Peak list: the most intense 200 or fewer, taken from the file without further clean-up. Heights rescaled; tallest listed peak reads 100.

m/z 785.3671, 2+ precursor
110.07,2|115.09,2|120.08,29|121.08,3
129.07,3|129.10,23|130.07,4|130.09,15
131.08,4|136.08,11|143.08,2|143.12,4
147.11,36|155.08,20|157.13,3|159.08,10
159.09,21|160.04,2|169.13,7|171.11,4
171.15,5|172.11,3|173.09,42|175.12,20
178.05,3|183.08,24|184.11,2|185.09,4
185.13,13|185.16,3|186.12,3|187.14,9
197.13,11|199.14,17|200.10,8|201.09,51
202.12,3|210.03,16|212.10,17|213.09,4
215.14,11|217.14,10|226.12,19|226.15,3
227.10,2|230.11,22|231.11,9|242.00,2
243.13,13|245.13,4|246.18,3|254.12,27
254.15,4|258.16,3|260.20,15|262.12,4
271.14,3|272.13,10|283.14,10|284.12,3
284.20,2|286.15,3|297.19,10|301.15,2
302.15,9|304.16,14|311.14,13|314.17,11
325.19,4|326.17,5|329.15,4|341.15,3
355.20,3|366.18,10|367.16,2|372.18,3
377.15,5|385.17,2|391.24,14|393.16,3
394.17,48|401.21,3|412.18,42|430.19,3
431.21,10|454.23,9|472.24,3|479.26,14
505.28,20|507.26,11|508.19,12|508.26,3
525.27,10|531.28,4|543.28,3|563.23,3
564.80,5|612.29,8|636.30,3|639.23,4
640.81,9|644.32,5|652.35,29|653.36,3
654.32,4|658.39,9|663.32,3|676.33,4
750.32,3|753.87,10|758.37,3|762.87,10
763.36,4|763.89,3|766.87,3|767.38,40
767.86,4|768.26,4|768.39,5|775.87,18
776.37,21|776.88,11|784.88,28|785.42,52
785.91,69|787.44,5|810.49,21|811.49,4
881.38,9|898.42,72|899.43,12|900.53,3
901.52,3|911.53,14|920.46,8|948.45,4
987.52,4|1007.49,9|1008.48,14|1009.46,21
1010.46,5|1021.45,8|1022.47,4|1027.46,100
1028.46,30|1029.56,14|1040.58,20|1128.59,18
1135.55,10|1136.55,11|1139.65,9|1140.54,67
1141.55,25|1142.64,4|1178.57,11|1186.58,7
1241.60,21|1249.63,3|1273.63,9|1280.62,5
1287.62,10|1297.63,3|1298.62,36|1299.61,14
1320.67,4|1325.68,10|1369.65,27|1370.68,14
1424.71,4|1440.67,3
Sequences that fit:
1. EAAGTLEMDFNMLK: near certain, 99%
Modified residues: none; Molecular formula: C67H108N16O23S2; Monoisotopic mass: 1568.7215 Da; Mass error: -1.2 ppm; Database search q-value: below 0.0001; Neutral mass: 1568.720 Da
What each peak is:
internal-AA-CO: 115.09
Imm-F: 120.08
Imm-F isotope: 121.08
internal-AG: 129.07
y1-H2O: 129.10
y1-NH3: 130.09
internal-GT-CO: 131.08
internal-AA: 143.08
y1: 147.11
internal-GT: 159.08
a2: 173.09
b2-H2O: 183.08
internal-TL-CO: 187.14
internal-TL-H2O: 197.13
internal-AAG: 200.10
b2: 201.09
internal-AGT-H2O: 212.10
internal-TL: 215.14
internal-ML-CO: 217.14
internal-AGT: 230.11
internal-LE: 243.13
internal-ML: 245.13
b3-H2O: 254.12
y2: 260.20
internal-FN: 262.12
b3: 272.13
a4: 301.15
b4-H2O: 311.14
b4: 329.15
internal-DFN: 377.15
y3: 391.24
b5-H2O: 412.18
b5: 430.19
y4: 505.28
internal-MDFN: 508.19
b6-H2O: 525.27
b6: 543.28
y10-H2O++: 612.29
y11-H2O++: 640.81
y5: 652.35
y5 isotope: 653.36
b7-H2O: 654.32
y12-H2O++: 676.33
y6: 767.38
precursor-H2O++: 776.37
precursor-H2O++ isotope: 776.88
y7: 898.42
y7 isotope: 899.43
y8-H2O: 1009.46
y8-H2O isotope: 1010.46
y8: 1027.46
y8 isotope: 1028.46
y9: 1140.54
y9 isotope: 1141.55
y10: 1241.60
y11-H2O: 1280.62
y11: 1298.62
y11 isotope: 1299.61
y12: 1369.65

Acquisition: Digestion enzyme: trypsin. The spectra were recorded on Q Exactive.